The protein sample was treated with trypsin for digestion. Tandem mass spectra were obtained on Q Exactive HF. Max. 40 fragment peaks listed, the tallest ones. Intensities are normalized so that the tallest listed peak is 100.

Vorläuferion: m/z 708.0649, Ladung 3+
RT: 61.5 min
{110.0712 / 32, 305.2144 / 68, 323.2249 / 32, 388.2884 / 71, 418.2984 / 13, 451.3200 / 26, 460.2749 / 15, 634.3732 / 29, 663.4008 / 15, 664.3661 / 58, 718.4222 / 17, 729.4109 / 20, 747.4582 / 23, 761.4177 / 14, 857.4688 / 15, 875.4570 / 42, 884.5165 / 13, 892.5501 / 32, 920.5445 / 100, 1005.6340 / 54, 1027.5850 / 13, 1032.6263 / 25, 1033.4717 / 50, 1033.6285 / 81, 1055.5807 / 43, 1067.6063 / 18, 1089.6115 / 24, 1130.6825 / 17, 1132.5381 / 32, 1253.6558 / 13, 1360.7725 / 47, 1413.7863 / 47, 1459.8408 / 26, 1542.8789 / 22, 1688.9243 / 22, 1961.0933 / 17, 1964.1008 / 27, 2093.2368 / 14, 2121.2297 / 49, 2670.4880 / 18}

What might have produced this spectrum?
[TMTpro]-LTDIHGNPLQYDK[TMTpro], 99%

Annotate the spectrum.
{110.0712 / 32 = immonium H, 305.2144 / 68 = tag ion, 323.2249 / 32 = unknown, 388.2884 / 71 = unknown, 418.2984 / 13 = b1+, 451.3200 / 26 = y1+, 460.2749 / 15 = unknown, 634.3732 / 29 = b3+, 663.4008 / 15 = unknown, 664.3661 / 58 = unknown, 718.4222 / 17 = unknown, 729.4109 / 20 = y3+, 747.4582 / 23 = b4+, 761.4177 / 14 = unknown, 857.4688 / 15 = y4+, 875.4570 / 42 = unknown, 884.5165 / 13 = b5+, 892.5501 / 32 = unknown, 920.5445 / 100 = unknown, 1005.6340 / 54 = unknown, 1027.5850 / 13 = a7+, 1032.6263 / 25 = unknown, 1033.4717 / 50 = unknown, 1033.6285 / 81 = unknown, 1055.5807 / 43 = b7+, 1067.6063 / 18 = y6+, 1089.6115 / 24 = unknown, 1130.6825 / 17 = unknown, 1132.5381 / 32 = unknown, 1253.6558 / 13 = unknown, 1360.7725 / 47 = unknown, 1413.7863 / 47 = unknown, 1459.8408 / 26 = unknown, 1542.8789 / 22 = unknown, 1688.9243 / 22 = unknown, 1961.0933 / 17 = unknown, 1964.1008 / 27 = unknown, 2093.2368 / 14 = unknown, 2121.2297 / 49 = unknown, 2670.4880 / 18 = unknown}